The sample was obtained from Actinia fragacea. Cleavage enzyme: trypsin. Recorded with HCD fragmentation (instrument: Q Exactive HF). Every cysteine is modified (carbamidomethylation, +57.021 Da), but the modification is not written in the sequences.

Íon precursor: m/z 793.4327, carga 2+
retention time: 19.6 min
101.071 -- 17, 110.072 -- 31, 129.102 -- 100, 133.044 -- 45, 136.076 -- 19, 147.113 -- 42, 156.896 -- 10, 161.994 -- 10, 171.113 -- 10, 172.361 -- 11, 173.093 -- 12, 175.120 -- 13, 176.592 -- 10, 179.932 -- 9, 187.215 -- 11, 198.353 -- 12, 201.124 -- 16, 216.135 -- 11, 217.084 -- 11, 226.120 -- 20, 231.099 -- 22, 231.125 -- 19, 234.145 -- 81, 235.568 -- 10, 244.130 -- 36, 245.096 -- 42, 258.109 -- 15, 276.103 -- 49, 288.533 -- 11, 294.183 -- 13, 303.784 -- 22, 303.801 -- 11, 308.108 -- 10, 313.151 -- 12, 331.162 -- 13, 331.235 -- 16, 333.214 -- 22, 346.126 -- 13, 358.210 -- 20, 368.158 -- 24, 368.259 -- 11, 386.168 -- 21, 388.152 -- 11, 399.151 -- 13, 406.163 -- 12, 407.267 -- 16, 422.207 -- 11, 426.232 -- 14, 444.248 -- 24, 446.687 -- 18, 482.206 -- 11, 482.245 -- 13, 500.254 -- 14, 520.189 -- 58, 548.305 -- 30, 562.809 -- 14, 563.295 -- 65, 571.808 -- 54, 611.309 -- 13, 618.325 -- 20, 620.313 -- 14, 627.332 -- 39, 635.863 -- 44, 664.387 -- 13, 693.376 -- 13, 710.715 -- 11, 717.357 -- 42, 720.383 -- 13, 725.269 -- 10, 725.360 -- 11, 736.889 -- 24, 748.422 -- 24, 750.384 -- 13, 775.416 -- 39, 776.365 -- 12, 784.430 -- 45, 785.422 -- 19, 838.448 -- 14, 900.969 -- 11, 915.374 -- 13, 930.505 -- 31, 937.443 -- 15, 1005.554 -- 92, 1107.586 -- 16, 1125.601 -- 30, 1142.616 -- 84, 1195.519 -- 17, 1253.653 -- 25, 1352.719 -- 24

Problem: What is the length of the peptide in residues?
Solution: Peptide length = 15 residues.

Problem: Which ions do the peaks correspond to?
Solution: 147.113 [y1 +K] | 234.145 [y2 +S] | 333.214 [y3 +V] | 548.305 [y5 +SQ] | 748.422 [y7 +SL] | 1005.554 [y10 +GSL] | 1142.616 [y11 +H] | 571.808 [y11²⁺] | 635.863 [y12²⁺ +K] | 693.376 [y13²⁺ +D] | 736.889 [y14²⁺ +S] | 201.124 [b2 +LS] | 444.248 [b4 +DK] | 725.360 [b7 +HGS] | 838.448 [b8 +L] | 1125.601 [b11 +SLS] | 563.295 [b11²⁺] | 1253.653 [b12 +Q] | 627.332 [b12²⁺] | 1352.719 [b13 +V] | 720.383 [b14²⁺ +S] | 129.102 [y1-H2O] | 216.135 [y2-H2O] | 562.809 [y11-H2O²⁺] | 426.232 [b4-H2O] | 620.313 [b6-H2O] | 1107.586 [b11-H2O] | 618.325 [b12-H2O²⁺] | 784.430 [p-H2O²⁺] | 244.130 [int. DK] | 313.151 [int. SDK-H2O] | 331.162 [int. SDK] | 101.071 [immonium Q] | 110.072 [immonium H]

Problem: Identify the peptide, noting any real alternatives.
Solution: LSDKHGSLSLSQVSK
Estimated confidence: 0.99

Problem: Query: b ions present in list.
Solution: b2, b4, b7, b8, b11, b12, b13 and b14.

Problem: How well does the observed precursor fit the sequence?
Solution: Error +2.3 ppm vs. calculated m/z 793.4308.

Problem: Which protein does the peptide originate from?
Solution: Gelsolin-like protein 1 (LOC116300248, A0A6P8IA26, Actinia tenebrosa), residues 279 to 293.